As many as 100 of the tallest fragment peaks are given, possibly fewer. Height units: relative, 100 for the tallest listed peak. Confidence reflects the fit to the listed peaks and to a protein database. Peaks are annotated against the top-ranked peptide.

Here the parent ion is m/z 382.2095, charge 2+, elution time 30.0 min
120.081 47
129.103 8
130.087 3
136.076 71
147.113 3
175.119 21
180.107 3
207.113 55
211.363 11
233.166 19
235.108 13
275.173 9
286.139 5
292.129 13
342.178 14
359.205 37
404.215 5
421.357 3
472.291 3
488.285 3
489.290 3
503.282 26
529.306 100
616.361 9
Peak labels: y1 +R (175.119), y3 +PS (359.205), y4 +L (472.291), y5 +G (529.306), b2 +AY (235.108), b3 +G (292.129), y3-NH3 (342.178), a2 (207.113), immonium Y (136.076)
Interpretation: AYGLPSR
Conf.: secure, 98%
Modifications: none
Formula: C34H54N10O10
Monoisotopic mass: 762.4024 Da
Precursor error: +2.6 ppm
Matched intensity: 67%
From protein: Oligopeptide ABC transporter, permease protein (BruAb2_0686, Q577U1)
Position in protein: 211-217
Taxon: Brucella abortus

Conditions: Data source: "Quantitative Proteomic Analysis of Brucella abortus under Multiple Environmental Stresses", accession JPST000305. Sample species: Brucella abortus. Conditions of this sample: strain: 104-M; material: cells. Digest: trypsin. Data were collected on Q Exactive.